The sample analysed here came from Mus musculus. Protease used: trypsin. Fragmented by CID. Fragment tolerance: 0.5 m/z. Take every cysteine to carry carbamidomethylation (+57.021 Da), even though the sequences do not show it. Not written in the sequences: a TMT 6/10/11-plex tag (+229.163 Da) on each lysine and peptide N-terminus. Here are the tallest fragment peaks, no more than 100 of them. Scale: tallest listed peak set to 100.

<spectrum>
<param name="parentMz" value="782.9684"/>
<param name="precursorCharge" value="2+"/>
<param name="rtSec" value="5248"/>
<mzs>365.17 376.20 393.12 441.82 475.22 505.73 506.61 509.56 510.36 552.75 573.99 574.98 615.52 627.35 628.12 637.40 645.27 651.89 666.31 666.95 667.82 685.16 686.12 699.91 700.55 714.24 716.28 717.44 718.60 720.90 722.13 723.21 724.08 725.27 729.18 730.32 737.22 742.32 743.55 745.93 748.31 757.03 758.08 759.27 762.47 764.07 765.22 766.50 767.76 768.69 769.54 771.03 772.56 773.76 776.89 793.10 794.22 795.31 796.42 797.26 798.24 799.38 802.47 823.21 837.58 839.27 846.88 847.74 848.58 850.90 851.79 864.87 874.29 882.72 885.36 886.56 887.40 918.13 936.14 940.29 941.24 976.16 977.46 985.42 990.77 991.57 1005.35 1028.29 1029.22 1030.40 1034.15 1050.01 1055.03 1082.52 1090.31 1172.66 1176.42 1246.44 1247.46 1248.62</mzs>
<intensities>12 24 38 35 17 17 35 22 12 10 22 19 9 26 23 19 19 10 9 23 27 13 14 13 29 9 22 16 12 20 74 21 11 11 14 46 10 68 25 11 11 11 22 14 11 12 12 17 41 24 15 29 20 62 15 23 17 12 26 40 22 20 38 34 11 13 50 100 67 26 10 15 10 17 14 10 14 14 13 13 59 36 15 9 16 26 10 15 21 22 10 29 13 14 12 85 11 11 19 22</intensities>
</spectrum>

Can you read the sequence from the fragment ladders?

The precursor, m/z 782.9684 with charge state 2+, has neutral mass 1563.922 Da.

With water plus a proton (19.018) as the starting point, the y ladder from the C-terminus reads:
y1 376.20: +357.18 = K(+229.16)
y2 475.22: +99.02 = V
y4 645.27: +170.05 = perhaps A + V, or G + L/I (order unknown)
y5 742.32: +97.05 = P
y? 1172.66: +430.34 = a stretch of undetermined residues
Last y ion to MH+: 392.27 = Y with the terminal +229.16

b series, N-terminal residue first, counted from a proton (1.007):
b1 393.12: +392.11 = Y with the terminal +229.16
b3 637.40: +244.28 = perhaps D + E, or F + P, or L/I + M, or M(+15.99) + P (order unknown)
b4 823.21: +185.81 = W
b6 991.57: +168.36 = perhaps A + P (order unknown)
Step from the final b ion to the whole peptide (MH+ - H2O): 555.35 = a stretch of undetermined residues

From b 991.57, y 645.27 and the neutral mass: 70.90 = A
From b 991.57, y 475.22 and the neutral mass: 99.15 = V

Putting the steps together: Y[gap 244.28]WPAVVK. This is not a full sequence.

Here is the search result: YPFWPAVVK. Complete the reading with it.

- PF: calculated 244.121, observed 244.28
Whole peptide: calculated 1563.922 Da, measured 1563.922.

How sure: 99%
Interpreted peaks:
365.17 → a1
376.20 → y1
393.12 → b1
475.22 → y2
637.40 → b3
645.27 → y4
742.32 → y5
773.76 → prec-18^2+
823.21 → b4
991.57 → b6
1172.66 → y8